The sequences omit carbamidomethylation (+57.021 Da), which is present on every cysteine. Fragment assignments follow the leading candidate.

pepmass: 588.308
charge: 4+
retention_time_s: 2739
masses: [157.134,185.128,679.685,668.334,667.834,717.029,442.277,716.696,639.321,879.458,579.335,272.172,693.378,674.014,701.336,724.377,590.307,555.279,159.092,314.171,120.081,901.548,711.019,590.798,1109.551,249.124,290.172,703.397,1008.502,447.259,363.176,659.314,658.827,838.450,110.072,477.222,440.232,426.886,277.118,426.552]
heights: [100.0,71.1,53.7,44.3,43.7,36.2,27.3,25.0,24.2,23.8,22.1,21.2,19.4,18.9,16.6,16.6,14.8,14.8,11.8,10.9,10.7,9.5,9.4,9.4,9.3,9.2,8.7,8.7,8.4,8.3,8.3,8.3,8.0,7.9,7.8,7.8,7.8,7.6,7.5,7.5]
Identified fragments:
272.172: y2
442.277: y4
579.335: y5
290.172: y5 2+
693.378: y6
879.458: y7
440.232: y7 2+
1008.502: y8
1109.551: y9
555.279: y9 2+
590.798: y10 2+
639.321: y11 2+
426.552: y11 3+
667.834: y12 2+
724.377: y13 2+
679.685: y19 3+
185.128: b2
314.171: b3
658.827: y12-H2O 2+
659.314: y12-NH3 2+
157.134: a2
363.176: internal-PAGH
477.222: internal-PAGHN
590.307: internal-PAGHNL
110.072: imm H
159.092: imm W
426.886: y11 3+ M+1
668.334: y12 2+ M+1
Match: ALEPAGHNLLGPATEWNHGLPR
Estimated confidence: confident
Calculated monoisotopic mass: 2349.1978 Da | Matched intensity: 79% | Backbone bonds with an ion: 13 of 21 | Protein: Protein STPG3 (STPG3, Q8N7X2) | Organism: Homo sapiens

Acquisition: The sample derives from Homo sapiens. Fragmentation type: HCD.